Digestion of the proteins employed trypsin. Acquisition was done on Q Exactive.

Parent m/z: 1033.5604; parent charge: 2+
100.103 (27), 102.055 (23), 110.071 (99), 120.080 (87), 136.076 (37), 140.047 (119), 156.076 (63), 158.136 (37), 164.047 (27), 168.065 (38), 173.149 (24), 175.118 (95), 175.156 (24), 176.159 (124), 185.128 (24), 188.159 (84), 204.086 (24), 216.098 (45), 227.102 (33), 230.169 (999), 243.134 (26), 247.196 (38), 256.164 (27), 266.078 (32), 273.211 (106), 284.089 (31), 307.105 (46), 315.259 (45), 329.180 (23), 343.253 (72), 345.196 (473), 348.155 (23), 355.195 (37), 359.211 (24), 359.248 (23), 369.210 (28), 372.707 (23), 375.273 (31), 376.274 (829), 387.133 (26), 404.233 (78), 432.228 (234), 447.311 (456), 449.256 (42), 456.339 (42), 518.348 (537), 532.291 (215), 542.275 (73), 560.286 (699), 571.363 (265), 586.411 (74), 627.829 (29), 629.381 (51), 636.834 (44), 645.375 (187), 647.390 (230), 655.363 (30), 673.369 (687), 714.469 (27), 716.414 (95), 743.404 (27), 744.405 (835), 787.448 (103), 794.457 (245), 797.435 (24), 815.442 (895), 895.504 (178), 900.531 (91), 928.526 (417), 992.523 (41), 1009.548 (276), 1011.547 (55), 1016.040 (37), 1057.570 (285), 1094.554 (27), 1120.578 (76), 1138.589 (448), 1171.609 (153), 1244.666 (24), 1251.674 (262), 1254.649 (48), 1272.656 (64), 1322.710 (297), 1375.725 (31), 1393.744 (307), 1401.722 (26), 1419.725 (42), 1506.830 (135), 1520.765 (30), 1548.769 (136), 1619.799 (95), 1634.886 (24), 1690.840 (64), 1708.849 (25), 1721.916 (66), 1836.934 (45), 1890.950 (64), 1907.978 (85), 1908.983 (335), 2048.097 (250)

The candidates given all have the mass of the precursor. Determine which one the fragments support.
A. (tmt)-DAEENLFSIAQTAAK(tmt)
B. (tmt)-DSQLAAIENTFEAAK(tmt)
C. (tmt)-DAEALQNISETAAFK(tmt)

Choice B ((tmt)-DSQLAAIENTFEAAK(tmt)). Looking at matched b and y ions, we get 8 for A, 28 for B and 7 for C.

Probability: 0.99
Ions assigned: 230.169 whole tag, 815.442 b6, 744.405 b5, 376.274 y1, 560.286 b3, 673.369 b4, 518.348 y3, 345.196 b1, 447.311 y2, 1138.589 y8, 928.526 b7, 1393.744 y11, 1322.710 y10, 1057.570 b8, 1009.548 y7, 1251.674 y9, 794.457 y5, 432.228 b2, 647.390 y4, 532.291 a3, 645.375 a4, 895.504 y6, 1171.609 b9, 1548.769 b12, 1506.830 y12, 787.448 a6, 1619.799 b13, 716.414 a5, 900.531 a7, 120.080 immonium F, 404.233 a2, 1120.578 y8-H2O, 542.275 b3-H2O, 1721.916 y14, 1690.840 b14, 1272.656 b10, 629.381 y4-H2O, 1254.649 b10-H2O, 216.098 int. SQ, 1419.725 b11, 992.523 y7-NH3, 1375.725 y11-H2O, 655.363 b4-H2O, 1520.765 a12, 256.164 int. LAA, 243.134 int. IE, 1401.722 b11-H2O, 185.128 int. LA, 797.435 b6-H2O, 1634.886 y13, 1244.666 a10, 329.180 int. SQL, 348.155 int. FEA, 102.055 immonium E, 359.248 y1-NH3